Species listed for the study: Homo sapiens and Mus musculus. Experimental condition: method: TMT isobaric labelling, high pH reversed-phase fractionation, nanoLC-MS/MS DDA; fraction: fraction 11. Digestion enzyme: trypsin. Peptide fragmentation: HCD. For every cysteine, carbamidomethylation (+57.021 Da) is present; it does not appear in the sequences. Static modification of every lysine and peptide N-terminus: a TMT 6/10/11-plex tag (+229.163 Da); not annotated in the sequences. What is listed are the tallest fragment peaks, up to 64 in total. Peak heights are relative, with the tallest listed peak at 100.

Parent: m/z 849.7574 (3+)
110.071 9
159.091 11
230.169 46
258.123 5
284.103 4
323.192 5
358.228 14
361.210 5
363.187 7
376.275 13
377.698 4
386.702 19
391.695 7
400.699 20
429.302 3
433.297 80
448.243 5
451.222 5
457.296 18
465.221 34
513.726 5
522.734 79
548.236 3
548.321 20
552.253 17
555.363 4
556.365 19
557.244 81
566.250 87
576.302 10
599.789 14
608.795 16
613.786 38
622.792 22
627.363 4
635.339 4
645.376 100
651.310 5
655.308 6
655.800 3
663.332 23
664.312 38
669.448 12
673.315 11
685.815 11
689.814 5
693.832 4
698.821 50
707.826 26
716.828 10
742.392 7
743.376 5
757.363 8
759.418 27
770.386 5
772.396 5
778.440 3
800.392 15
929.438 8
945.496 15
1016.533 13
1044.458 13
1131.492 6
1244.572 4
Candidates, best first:
1. MSQSHEDSLTSVAWNPDGK: secure
Mods: only the fixed ones
Chemical formula: C103[13C]8H173N27[15N]2O37S
Monoisotopic mass: 2546.2477 Da
Share of listed intensity explained: 78%
Bond coverage: 18 of 18
Residues whose order the peaks leave open: none
Marked peaks: immonium H (110.071), immonium W (159.091), cleaved tag (230.169), internal AW (258.123), y4++ (323.192), b1 (361.210), y1 (376.275), b5-H2O++ (391.695), b5++ (400.699), y2 (433.297), b2 (448.243), b6++ (465.221), b7-H2O++ (513.726), b7++ (522.734), y3 (548.321), b8-H2O++ (557.244), b8++ (566.250), b3 (576.302), b9-H2O++ (613.786), b9++ (622.792), y4-H2O (627.363), a4 (635.339), y4 (645.376), b4 (663.332), b10-H2O++ (664.312), b10++ (673.315), b11-H2O++ (707.826), b11++ (716.828), y5-NH3 (742.392), b12-H2O++ (757.363), y5 (759.418), a5 (772.396), b5 (800.392), b6 (929.438), y6 (945.496), y7 (1016.533), b7 (1044.458), b8 (1131.492), b9 (1244.572)